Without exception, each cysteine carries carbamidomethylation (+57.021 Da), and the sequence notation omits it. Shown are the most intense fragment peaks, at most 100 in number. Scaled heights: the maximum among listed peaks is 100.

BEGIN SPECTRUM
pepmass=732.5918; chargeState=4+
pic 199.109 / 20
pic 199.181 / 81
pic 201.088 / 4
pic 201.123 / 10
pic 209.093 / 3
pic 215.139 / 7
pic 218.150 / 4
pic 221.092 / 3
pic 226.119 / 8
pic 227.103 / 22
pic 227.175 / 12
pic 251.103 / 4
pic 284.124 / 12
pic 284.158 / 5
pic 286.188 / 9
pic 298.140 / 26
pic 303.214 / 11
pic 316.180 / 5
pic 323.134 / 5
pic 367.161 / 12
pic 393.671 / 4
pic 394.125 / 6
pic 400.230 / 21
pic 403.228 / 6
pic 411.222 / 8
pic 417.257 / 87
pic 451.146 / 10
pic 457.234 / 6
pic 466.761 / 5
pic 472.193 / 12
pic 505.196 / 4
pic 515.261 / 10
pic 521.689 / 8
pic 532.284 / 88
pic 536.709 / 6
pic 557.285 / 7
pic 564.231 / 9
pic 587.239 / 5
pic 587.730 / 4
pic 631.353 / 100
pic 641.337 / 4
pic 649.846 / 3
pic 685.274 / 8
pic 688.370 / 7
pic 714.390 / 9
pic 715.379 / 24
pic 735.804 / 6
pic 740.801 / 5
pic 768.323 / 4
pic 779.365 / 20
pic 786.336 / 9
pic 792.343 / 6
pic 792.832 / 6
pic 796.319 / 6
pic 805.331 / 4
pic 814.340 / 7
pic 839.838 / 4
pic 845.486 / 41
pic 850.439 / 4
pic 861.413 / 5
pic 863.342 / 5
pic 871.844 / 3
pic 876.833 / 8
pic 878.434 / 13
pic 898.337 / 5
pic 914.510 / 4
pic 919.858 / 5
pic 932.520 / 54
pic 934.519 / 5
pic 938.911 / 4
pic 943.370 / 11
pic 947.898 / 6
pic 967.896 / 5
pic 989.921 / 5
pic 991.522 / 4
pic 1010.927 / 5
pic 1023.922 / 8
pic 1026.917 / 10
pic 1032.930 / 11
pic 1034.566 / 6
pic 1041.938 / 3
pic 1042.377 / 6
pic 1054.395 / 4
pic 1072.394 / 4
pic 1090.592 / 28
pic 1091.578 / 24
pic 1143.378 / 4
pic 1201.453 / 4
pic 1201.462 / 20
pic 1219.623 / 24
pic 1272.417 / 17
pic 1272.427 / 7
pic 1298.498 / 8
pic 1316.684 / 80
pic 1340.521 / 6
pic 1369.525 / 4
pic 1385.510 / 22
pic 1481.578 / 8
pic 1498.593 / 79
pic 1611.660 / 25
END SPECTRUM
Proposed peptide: LIDDYGVEEEPAELPEGTSLTVDNKR and a calcium ion in place of two protons (+37.947 Da), position not fixed by the fragments (0.90)
Precursor neutral mass: 2926.338 Da
Assigned peaks:
303.214 y2
417.257 y3
532.284 y4
631.353 y5
316.180 y5 2+
845.486 y7
932.520 y8
466.761 y8 2+
1090.592 y10
1219.623 y11
1316.684 y12
715.379 y13 2+
227.175 b2
457.234 b4
943.370 b8
1072.394 b9
1201.453 b10
1298.498 b11
1369.525 b12
1498.593 b13
1611.660 b14
286.188 y2-NH3
400.230 y3-NH3
515.261 y4-NH3
714.390 y6-H2O
914.510 y8-H2O
649.846 y12-H2O 2+
1054.395 b9-H2O
199.181 a2
199.109 int. EP-CO
201.088 int. AE
201.123 int. SL
209.093 int. EP-H2O
215.139 int. LT
221.092 int. YG
227.103 int. EP
284.124 int. PEG
298.140 int. EPA
394.125 int. DDY
411.222 int. PAEL
451.146 int. DDYG

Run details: The sample originates from Homo sapiens. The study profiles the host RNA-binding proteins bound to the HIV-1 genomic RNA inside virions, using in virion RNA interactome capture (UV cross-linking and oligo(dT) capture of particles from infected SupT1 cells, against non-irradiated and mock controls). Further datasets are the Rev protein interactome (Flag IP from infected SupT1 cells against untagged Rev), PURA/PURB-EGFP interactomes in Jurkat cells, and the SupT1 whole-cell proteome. The sample: strain: Jurkat Flp-In T-REx; material: GFP-trap immunoprecipitate from cell lysate. Digestion of the proteins employed trypsin. Acquisition was done on Q Exactive. The peak lists were processed by MaxQuant, which moves fragments of known charge to their 1+ m/z.